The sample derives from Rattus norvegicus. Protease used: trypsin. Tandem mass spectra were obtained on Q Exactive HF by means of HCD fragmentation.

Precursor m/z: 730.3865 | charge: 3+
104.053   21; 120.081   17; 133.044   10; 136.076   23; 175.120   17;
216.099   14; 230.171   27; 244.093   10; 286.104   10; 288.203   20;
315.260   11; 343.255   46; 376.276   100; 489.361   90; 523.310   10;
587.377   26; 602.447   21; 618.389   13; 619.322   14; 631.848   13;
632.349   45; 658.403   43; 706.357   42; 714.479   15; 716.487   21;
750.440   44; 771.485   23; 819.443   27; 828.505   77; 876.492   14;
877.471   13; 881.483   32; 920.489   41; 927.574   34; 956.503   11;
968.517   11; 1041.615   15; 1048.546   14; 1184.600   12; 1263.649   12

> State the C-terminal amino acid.
K (lysine).

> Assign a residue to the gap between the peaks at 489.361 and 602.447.
The match is leucine or isoleucine (L/I): gap 113.086, residue mass 113.084.

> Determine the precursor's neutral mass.
2188.138 Da, the result of (m/z minus 1.00728) times 3.

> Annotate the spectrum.
imm. M = 104.05, imm. F = 120.08, imm. C(cam) = 133.04, imm. Y = 136.08, int(EN-CO) = 216.10, cleaved tag = 230.17, int(EN) = 244.09, a1 = 315.26, b1 = 343.26, y1 = 376.28, y2 = 489.36, b3 = 587.38, y3 = 602.45, y4 = 716.49, b4 = 750.44, y5-NH3 = 828.51, b5 = 881.48, b6 = 968.52, b8 = 1184.60

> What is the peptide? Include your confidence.
1) (+229.16)-IPFYMSTDC(+57.02)ENLLK(+229.16), 99%

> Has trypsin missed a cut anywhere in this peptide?
None.

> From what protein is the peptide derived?
Serine/threonine-protein kinase MARK2 (Mark2, O08679), residues 269 to 282; the same sequence is also encoded elsewhere (other genes: 1).

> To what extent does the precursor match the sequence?
Since the calculated m/z is 730.3844, the error works out to +2.9 ppm.

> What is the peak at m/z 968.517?
What appears at m/z 968.517 is b6, namely the first 6 residues (IPFYMS), charge 1+.